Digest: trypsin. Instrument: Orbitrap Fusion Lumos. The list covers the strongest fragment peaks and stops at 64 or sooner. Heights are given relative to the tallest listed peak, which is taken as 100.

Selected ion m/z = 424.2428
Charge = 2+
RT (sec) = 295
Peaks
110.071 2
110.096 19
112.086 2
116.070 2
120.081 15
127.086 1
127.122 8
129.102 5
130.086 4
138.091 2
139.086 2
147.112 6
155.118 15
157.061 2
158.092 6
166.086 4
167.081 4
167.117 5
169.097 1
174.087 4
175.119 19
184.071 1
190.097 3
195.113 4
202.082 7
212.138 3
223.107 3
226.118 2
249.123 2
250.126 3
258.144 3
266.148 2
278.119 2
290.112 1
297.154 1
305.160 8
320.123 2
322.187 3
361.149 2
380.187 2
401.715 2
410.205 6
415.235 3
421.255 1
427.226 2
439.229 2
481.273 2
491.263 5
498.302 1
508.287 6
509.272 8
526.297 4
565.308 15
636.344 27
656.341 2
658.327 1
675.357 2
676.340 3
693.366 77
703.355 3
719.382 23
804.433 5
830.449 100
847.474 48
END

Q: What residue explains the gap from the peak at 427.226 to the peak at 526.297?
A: The match is valine (V): gap 99.071, residue mass 99.068.

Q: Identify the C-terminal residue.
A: That is arginine (R).

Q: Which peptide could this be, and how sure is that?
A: KPNSVFR (secure, 99%)

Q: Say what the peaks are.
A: 847.474 [parent], 719.382 [y6], 175.119 [y1], 120.081 [imm(F)], 509.272 [b5-NH3], 305.160 [y2-NH3], 410.205 [b4-NH3], 158.092 [y1-NH3], 508.287 [y4], 491.263 [y4-NH3], 526.297 [b5], 415.235 [parent-H2O^2], 322.187 [y2], 112.086 [imm(R-NH3)], 656.341 [b6-NH3], 427.226 [b4], 421.255 [y3], 498.302 [a5]